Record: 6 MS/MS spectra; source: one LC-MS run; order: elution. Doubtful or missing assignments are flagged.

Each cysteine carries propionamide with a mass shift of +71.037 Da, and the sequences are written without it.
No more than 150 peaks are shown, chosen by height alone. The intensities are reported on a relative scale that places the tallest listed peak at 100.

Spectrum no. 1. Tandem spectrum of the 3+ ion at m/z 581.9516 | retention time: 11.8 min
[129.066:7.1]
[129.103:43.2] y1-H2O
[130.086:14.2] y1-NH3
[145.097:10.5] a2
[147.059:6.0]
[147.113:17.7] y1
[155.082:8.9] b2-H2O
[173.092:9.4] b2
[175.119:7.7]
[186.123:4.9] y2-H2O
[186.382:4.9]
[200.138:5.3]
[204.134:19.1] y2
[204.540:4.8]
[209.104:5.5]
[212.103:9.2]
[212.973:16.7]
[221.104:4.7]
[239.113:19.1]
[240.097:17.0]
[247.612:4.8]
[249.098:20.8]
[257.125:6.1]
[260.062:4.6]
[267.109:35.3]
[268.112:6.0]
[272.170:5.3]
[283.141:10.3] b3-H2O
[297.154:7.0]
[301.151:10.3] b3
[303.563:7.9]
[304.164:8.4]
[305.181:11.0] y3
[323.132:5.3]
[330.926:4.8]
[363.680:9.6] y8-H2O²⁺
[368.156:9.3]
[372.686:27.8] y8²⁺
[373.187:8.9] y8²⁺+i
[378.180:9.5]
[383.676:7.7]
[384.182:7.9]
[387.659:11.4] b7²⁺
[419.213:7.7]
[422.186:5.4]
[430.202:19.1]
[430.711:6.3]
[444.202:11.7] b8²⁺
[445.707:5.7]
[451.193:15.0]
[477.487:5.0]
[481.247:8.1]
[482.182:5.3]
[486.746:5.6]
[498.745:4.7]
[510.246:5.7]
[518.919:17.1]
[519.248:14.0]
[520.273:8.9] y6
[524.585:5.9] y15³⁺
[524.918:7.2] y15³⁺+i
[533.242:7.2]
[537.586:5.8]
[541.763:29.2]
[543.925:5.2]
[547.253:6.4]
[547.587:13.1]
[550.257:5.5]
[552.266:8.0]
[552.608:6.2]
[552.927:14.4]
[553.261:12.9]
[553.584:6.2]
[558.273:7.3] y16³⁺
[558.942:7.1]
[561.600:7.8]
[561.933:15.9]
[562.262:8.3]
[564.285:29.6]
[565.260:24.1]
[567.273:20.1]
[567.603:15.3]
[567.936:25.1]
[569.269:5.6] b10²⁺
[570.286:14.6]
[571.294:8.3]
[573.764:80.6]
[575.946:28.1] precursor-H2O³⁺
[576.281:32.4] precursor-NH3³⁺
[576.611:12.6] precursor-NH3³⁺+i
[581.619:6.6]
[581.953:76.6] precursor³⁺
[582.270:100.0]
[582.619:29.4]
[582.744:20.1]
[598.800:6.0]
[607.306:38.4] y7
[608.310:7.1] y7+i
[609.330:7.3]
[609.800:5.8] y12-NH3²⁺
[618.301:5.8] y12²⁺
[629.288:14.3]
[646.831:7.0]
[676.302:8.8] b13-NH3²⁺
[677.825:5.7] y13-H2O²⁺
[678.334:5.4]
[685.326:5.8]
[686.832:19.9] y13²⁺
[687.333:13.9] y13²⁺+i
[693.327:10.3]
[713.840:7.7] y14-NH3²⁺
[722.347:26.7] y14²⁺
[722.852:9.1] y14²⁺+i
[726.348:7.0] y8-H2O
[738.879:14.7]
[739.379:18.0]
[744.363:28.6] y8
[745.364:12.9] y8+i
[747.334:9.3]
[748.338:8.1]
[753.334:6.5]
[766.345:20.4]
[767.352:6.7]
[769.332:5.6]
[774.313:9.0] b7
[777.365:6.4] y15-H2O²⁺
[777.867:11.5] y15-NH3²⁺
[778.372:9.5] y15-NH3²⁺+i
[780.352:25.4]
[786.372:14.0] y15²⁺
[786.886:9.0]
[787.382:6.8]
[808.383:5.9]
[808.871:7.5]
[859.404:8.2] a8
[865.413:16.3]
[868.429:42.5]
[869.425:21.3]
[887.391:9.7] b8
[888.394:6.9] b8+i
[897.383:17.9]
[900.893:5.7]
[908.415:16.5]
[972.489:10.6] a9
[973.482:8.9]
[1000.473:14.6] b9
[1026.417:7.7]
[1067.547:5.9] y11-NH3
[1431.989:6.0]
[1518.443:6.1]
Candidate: ATQAHENIIHSSGATGK, carrying a sodium ion in place of a proton (+21.982 Da) at an undetermined site (probable, 90%)

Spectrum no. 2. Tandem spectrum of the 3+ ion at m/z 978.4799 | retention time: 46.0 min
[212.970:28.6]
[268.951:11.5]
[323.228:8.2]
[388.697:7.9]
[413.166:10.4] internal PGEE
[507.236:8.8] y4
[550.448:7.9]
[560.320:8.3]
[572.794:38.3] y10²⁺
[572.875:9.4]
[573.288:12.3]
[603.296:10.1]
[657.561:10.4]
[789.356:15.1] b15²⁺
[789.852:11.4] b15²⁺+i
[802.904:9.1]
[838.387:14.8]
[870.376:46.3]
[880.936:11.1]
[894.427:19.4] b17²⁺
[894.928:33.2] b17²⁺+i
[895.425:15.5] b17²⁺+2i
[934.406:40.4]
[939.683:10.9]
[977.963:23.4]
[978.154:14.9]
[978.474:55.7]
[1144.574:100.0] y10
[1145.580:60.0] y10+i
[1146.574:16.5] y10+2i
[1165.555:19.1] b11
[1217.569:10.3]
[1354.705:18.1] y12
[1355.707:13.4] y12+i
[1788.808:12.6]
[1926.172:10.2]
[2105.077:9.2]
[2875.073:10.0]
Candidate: AVEQASDHKQAPGEEPIPLGQLEASCR picked at isotope +2 (uncertain, 60%)

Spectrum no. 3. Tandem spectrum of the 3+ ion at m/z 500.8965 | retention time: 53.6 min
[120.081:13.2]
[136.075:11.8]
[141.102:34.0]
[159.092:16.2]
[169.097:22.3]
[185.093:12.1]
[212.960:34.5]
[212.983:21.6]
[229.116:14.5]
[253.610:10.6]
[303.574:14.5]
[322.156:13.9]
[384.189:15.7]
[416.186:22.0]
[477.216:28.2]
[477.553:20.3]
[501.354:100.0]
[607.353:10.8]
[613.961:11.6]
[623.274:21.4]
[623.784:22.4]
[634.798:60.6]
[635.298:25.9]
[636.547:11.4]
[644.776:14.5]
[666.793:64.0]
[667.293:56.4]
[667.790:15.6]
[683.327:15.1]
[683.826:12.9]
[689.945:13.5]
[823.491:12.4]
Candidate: unknown

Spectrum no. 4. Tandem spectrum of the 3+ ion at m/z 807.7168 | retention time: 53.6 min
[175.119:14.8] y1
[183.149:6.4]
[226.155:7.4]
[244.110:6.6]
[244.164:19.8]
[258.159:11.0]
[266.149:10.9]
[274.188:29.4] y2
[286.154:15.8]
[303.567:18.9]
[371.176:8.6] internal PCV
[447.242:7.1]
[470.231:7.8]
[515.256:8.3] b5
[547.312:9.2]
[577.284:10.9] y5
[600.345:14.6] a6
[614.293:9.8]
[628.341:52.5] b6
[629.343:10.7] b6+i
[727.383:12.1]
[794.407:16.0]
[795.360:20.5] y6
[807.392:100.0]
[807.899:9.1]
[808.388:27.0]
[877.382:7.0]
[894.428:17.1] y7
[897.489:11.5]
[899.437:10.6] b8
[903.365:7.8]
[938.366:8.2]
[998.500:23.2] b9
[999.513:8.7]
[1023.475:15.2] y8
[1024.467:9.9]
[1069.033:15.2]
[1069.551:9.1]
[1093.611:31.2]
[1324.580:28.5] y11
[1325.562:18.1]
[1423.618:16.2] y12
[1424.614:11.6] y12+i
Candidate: GRTEAIPCVVGDEEVW(diox)TSDVR (probable, 90%)
Modified residues: dioxidation on W16; Calculated mass: 2420.1278 Da; Precursor mass error: +0.3 ppm

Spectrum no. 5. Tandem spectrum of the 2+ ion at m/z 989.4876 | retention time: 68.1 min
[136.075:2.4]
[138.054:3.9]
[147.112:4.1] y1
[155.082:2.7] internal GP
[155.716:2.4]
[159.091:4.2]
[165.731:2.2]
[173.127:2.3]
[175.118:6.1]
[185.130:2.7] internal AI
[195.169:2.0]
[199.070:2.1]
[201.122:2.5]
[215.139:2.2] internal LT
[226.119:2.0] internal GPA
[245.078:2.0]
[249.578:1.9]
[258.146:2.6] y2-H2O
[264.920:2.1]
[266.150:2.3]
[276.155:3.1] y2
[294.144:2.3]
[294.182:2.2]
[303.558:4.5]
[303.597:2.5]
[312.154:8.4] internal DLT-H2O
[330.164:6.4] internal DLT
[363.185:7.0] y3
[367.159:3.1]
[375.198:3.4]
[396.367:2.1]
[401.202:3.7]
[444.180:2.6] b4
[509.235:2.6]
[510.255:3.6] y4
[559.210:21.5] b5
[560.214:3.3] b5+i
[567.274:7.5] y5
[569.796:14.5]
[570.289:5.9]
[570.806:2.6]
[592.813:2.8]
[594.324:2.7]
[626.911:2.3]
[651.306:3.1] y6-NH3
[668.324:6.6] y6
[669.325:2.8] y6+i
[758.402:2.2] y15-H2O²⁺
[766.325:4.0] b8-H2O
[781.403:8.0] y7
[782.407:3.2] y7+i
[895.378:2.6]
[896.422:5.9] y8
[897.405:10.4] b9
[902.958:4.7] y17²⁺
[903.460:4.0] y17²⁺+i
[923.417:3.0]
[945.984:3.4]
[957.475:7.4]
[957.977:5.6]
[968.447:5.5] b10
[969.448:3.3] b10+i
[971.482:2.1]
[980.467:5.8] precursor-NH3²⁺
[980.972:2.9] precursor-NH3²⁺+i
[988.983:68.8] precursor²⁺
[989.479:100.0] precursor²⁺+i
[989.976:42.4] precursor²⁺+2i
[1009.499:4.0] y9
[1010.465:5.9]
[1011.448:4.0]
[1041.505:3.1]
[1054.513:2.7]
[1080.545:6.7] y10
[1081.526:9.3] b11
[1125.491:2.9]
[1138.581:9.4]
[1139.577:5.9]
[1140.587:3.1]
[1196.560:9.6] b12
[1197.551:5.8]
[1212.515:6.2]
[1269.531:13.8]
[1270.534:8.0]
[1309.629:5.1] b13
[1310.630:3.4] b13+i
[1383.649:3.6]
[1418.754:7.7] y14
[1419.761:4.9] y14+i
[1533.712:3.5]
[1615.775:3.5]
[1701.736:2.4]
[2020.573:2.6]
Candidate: GDRDDGPAIAIDLTGFSEK picked at isotope +1 (secure, 99%)
Modified residues: none; Calculated mass: 1975.9487 Da

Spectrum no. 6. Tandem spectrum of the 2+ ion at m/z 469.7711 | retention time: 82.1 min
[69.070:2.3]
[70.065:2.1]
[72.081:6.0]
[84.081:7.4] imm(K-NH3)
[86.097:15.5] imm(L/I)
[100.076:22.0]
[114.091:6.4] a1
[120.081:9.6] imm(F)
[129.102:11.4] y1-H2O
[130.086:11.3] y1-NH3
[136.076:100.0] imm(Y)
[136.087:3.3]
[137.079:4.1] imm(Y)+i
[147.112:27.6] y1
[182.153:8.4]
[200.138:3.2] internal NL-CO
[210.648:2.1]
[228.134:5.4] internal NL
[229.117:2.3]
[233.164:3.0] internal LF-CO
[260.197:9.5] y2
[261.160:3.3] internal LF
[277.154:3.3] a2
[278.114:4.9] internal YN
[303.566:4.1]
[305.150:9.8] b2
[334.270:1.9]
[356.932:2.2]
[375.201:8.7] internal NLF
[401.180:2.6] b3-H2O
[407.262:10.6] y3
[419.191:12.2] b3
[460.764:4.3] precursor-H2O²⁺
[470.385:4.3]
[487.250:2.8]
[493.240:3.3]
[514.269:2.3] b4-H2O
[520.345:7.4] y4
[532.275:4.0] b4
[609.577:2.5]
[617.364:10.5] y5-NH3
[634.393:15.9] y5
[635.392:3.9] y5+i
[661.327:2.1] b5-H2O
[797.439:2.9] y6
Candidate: (fo)-LYNLFLK (probable, 85%)
Modified residues: formylation on the N-terminus; Calculated mass: 937.5273 Da; Precursor mass error: +0.4 ppm

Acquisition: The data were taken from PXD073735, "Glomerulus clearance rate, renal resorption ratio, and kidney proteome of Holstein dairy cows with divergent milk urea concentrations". In terms of species, the sample is from Bos taurus. The sample: strain: German Holstein; material: kidney cortex and medulla; medium: total mixed ration, 15% crude protein. Cleavage enzyme: trypsin. Source instrument: Q Exactive HF.